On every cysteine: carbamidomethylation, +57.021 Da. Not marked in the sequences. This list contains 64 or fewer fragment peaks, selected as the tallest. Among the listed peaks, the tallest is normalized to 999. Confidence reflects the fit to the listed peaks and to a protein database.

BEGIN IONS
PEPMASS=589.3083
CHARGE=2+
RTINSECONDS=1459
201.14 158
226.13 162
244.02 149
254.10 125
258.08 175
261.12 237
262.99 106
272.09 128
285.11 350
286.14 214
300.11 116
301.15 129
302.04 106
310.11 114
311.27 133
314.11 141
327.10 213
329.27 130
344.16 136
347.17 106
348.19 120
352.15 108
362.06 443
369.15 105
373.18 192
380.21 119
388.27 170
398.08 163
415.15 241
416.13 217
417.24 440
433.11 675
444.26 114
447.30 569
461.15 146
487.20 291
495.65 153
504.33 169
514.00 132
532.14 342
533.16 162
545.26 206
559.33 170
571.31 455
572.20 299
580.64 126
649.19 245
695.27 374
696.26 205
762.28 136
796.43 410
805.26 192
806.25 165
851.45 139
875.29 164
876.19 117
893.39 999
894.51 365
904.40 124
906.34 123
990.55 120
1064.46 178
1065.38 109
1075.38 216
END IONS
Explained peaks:
649.19,y(6)
545.26,y(5)-NH3
388.27,y(3)
398.08,b(5)-H2O
201.14,b(2)
244.02,a(3)
762.28,y(7) or a(9)
311.27,b(4)-H2O
329.27,b(4)
301.15,a(4)
272.09,b(3)
580.64,precursor-H2O²⁺
254.10,b(3)-H2O
906.34,y(9)
Suggested sequence: EAAGSISSSLQK, fairly confident
Modifications: none | Molecular formula: C48H84N14O20 | Calculated mass: 1176.5986 Da | Backbone bonds with an ion: 5 of 11 | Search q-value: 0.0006 | Source protein: Threonine--tRNA ligase 2 (thrZ, P18256) | Position in protein: 25-36 | Protein's organism: Bacillus subtilis | Order not shown by the fragments: E1-A2, S5-I6, L10-K12

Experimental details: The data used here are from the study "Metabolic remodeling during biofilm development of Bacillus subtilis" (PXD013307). Organism: Bacillus subtilis subsp. subtilis NCIB 3610 = ATCC 6051 = DSM 10. Recorded for this sample: strain: NCIB 3610; material: pellicle biofilm cells; time: 32 h. The digestion used trypsin. The experiment used HCD for fragmentation. Fragment masses are of low resolution, good to about 0.5 m/z.